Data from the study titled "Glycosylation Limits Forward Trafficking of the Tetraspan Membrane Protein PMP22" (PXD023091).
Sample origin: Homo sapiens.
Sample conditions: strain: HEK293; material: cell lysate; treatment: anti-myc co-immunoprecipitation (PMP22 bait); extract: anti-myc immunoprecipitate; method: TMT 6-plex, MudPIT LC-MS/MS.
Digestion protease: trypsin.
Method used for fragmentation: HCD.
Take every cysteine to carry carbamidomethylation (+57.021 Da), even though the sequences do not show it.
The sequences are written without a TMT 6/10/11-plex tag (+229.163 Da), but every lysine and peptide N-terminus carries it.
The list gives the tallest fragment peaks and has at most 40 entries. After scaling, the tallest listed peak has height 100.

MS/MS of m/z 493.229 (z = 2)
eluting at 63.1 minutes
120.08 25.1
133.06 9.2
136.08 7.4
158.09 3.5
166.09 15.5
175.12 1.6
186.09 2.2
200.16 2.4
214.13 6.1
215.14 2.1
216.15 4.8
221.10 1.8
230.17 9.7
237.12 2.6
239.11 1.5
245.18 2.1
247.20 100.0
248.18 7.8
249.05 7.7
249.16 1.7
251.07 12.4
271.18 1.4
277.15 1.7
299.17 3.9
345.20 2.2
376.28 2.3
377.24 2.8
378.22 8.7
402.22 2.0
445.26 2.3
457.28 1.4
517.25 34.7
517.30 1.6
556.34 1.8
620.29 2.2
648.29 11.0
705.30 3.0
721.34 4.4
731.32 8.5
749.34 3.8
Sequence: DGDMTAF
Est. probability: 0.99
PTMs: only the fixed ones; Molecular formula: C39[13C]4H65N8[15N]O15S; Calculated monoisotopic mass: 984.4425 Da; Matched intensity: 37%; Backbone bonds with an ion: 6 of 6; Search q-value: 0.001; Protein match: Eukaryotic translation initiation factor 4E transporter (EIF4ENIF1, Q9NRA8); Measured neutral mass: 984.443 Da; Termini: one end was not made by the enzyme; Stretches of unproven order: none
Explained peaks:
120.08,imm. F
166.09,y1
230.17,cleaved tag
237.12,y2
345.20,b1
402.22,b2
517.25,b3
648.29,b4
721.34,a5
731.32,b5-H2O
749.34,b5